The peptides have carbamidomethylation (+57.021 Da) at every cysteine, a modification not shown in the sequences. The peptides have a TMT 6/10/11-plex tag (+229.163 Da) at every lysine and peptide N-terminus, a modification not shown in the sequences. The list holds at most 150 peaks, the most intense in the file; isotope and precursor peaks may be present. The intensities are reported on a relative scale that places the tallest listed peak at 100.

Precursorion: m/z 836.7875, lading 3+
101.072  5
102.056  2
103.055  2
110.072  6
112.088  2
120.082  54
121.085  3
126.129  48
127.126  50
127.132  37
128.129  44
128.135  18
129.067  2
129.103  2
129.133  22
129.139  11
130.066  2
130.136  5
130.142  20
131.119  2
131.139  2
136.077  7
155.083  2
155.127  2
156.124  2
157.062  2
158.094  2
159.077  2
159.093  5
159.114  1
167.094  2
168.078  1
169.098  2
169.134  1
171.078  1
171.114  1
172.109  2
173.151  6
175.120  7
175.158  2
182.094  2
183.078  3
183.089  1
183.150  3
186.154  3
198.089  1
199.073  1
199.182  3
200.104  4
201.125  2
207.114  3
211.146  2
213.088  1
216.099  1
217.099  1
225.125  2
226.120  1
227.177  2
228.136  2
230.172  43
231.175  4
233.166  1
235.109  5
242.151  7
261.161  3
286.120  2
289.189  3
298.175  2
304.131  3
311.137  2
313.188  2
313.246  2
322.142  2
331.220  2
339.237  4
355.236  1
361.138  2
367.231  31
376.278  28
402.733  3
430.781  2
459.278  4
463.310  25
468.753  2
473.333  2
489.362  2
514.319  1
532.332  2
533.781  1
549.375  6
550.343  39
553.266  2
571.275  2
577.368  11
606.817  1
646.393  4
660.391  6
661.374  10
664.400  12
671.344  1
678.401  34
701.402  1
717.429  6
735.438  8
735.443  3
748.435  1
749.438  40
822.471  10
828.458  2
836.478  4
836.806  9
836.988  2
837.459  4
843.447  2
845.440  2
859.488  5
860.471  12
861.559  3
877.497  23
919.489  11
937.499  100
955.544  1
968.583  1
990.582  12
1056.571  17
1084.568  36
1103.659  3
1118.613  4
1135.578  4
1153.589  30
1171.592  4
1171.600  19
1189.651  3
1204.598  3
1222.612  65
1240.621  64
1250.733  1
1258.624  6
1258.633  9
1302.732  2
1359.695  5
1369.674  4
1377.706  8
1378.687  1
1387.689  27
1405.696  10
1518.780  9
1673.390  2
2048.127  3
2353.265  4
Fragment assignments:
  376.28 y1 +K
  463.31 y2 +S
  550.34 y3 +S
  678.40 y4 +Q
  749.44 y5 +A
  877.50 y6 +Q
  990.58 y7 +L
  1103.66 y8 +L
  1250.73 y9 +F
  367.23 b1 +H
  577.37 b3 +PL
  289.19 b3++
  664.40 b4 +S
  735.44 b5 +A
  822.47 b6 +S
  937.50 b7 +D
  1084.57 b8 +F
  1171.59 b9 +S
  1258.62 b10 +S
  1405.70 b11 +F
  1518.78 b12 +L
  532.33 y3-H2O
  660.39 y4-H2O
  661.37 y4-NH3
  859.49 y6-H2O
  860.47 y6-NH3
  646.39 b4-H2O
  717.43 b5-H2O
  402.73 b6-H2O++
  919.49 b7-H2O
  533.78 b8-H2O++
  1153.59 b9-H2O
  1240.62 b10-H2O
  1387.69 b11-H2O
  339.24 a1
  549.38 a3
  1056.57 a8
  1377.71 a11
  159.08 int. SA
  172.11 int. QA-CO
  183.15 int. PL-CO
  198.09 int. QS-H2O
  199.18 int. LL-CO
  200.10 int. QA
  201.13 int. LS
  207.11 int. FS-CO
  211.15 int. PL
  216.10 int. QS
  217.10 int. FS-H2O
  227.18 int. LL
  233.17 int. FL-CO
  235.11 int. FS
  242.15 int. LQ
  261.16 int. FL
  298.18 int. PLS
  304.13 int. FSS-H2O
  313.19 int. LQA
  322.14 int. FSS
  355.24 int. LLQ
  361.14 int. SASD
  571.28 int. PLSASD
  101.07 Q immonium
  110.07 H immonium
  120.08 F immonium
  230.17 cleaved tag
  126.13 reporter
  127.13 reporter
  127.13 reporter
  128.13 reporter
  128.14 reporter
  129.13 reporter
  129.14 reporter
  130.14 reporter
  130.14 reporter
  131.14 reporter
  121.09 F immonium isotope
  231.18 cleaved tag isotope
Best candidate: HPLSASDFSSFLLQAQSSK
How sure: high, 99%
Modifications: only the fixed ones; Formula: C107[13C]8H180N26[15N]2O34; Calculated mass: 2507.3426 Da; Mass error: -0.8 ppm; Bond coverage: 17 of 18; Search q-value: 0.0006; Protein match: ABC transporter substrate-binding protein (H16_A3660, Q0K5K4); Location: 203-221; Species: Cupriavidus necator; Neutral mass: 2507.341 Da; Order not fixed by the main ion series: P2-L3

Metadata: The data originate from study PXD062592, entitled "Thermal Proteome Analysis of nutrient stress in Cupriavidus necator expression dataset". Sample species: Cupriavidus necator H16. Sample conditions: strain: H16; material: cells. The digest was prepared with trypsin. Acquisition instrument: Q Exactive. Peaks come from MaxQuant's processed lists, in which most multiply charged fragments are given as 1+.